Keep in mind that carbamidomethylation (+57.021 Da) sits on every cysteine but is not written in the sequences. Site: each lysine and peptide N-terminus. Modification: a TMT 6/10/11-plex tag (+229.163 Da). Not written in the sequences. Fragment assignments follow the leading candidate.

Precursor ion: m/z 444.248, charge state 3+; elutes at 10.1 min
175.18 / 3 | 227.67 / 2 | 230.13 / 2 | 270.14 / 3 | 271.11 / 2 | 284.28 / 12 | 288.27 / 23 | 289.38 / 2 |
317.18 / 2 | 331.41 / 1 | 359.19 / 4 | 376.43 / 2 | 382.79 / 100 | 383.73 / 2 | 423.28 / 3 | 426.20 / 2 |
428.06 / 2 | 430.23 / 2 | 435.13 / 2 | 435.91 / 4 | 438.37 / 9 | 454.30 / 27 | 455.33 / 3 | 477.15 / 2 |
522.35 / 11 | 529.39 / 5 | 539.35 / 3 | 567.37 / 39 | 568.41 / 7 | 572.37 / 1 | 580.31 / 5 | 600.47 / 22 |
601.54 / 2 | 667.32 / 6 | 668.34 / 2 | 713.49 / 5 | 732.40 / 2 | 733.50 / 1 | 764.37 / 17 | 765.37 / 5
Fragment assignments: 175.18 (y1 +R); 288.27 (y2 +L); 580.31 (y4 +YE); 667.32 (y5 +S); 764.37 (y6 +P); 382.79 (y6^2); 317.18 (b1 +S); 454.30 (b2 +H); 227.67 (b2^2); 567.37 (b3 +L); 284.28 (b3^2); 376.43 (b5^2 +PS); 522.35 (b7^2 +YE); 270.14 (y2-H2O); 539.35 (a3); 438.37 (p-H2O^3); 455.33 (b2 isotope); 568.41 (b3 isotope); 668.34 (y5 isotope); 765.37 (y6 isotope)
Possible peptides:
* SHLPSYELR (confidence 0.99)
Modifications: only the fixed ones | Formula: C57[13C]4H96N15[15N]O17 | Calculated mass: 1329.7244 Da | Share of listed intensity explained: 80% | Cleavages seen: 7 of 8 | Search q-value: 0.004 | Precursor neutral mass: 1329.722 Da | Residues whose order the peaks leave open: Y6-E7

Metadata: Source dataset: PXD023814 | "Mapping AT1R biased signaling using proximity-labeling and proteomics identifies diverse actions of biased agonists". The biological material was derived from Homo sapiens. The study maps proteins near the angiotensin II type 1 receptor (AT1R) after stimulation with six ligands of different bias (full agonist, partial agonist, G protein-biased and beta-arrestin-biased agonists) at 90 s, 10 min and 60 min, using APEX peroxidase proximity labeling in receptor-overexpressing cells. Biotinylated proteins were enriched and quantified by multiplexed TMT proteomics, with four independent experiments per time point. Conditions of this sample: material: cells (streptavidin-enriched proximity-labeled proteins); genotype: doxycycline-inducible AT1R-APEX overexpression; extract: biotin-streptavidin enrichment; method: TMT multiplexed labeling, Orbitrap. Proteins were digested with trypsin. Fragmentation method: CID. The fragment scans are low resolution (about ±0.5 m/z).